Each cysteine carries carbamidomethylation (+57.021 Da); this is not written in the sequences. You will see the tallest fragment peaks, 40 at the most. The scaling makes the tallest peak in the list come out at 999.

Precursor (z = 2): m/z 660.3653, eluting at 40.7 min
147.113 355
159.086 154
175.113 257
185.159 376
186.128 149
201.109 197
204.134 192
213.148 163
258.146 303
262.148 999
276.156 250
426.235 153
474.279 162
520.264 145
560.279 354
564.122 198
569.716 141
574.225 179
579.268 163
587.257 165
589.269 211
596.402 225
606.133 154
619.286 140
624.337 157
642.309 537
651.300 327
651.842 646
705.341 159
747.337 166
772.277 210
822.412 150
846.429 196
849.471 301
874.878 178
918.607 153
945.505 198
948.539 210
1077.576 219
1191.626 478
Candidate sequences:
1. KNEVFLDVVEK (0.99)
Modified residues: none
Share of listed intensity explained: 25%
Source protein: Mu1 adaptin (TGME49_289770, A0A125YND4)
Protein positions: 170-180
Peaks accounted for:
147.113 355 y1+
159.086 154 unknown
175.113 257 unknown
185.159 376 unknown
186.128 149 unknown
201.109 197 unknown
204.134 192 unknown
213.148 163 unknown
258.146 303 y2-H2O+
262.148 999 unknown
276.156 250 y2+
426.235 153 unknown
474.279 162 unknown
520.264 145 unknown
560.279 354 unknown
564.122 198 unknown
569.716 141 unknown
574.225 179 unknown
579.268 163 unknown
587.257 165 unknown
589.269 211 unknown
596.402 225 unknown
606.133 154 unknown
619.286 140 unknown
624.337 157 unknown
642.309 537 unknown
651.300 327 unknown
651.842 646 unknown
705.341 159 unknown
747.337 166 unknown
772.277 210 unknown
822.412 150 unknown
846.429 196 b7+
849.471 301 y7+
874.878 178 unknown
918.607 153 unknown
945.505 198 b8+
948.539 210 y8+
1077.576 219 y9+
1191.626 478 y10+

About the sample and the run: Source organism: Toxoplasma gondii ME49. Recorded for this sample: extract: streptavidin enrichment of biotinylated proteins, in-gel tryptic digest. Peptides were produced with trypsin as the protease.